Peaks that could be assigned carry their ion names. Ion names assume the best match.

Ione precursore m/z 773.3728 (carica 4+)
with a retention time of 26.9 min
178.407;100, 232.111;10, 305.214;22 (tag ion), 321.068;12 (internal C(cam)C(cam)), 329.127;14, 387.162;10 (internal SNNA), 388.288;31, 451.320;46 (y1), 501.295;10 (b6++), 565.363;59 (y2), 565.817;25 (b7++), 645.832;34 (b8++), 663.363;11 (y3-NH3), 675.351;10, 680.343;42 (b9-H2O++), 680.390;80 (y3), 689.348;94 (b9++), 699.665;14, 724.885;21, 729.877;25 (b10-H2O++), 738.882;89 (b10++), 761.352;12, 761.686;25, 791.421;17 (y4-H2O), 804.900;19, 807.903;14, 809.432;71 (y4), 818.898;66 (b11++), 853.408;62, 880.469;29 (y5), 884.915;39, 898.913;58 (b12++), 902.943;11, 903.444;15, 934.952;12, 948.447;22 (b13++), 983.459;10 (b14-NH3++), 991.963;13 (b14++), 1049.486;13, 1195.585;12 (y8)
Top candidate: (tmtpro)-RPIGSWEC(cam)SVC(cam)C(cam)VSNNAEDNK(tmtpro)
Chance of being right: 99%
Modifications: a TMTpro tag on the N-terminus, carbamidomethylation on C8, carbamidomethylation on C11, carbamidomethylation on C12 and a TMTpro tag on K21
Theoretical neutral mass: 3089.4614 Da
Intensity explained: 67%
Backbone bonds with an ion: 14 of 20
From protein: Nuclear pore complex protein Nup153 (NUP153, P49790)
Species: Homo sapiens
Stretches of unproven order: R1-W6

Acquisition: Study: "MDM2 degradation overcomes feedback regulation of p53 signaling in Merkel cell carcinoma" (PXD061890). The sample was sourced from Homo sapiens. The sample was digested using trypsin. For these measurements the instrument was Orbitrap Fusion Lumos and fragmentation was done by HCD.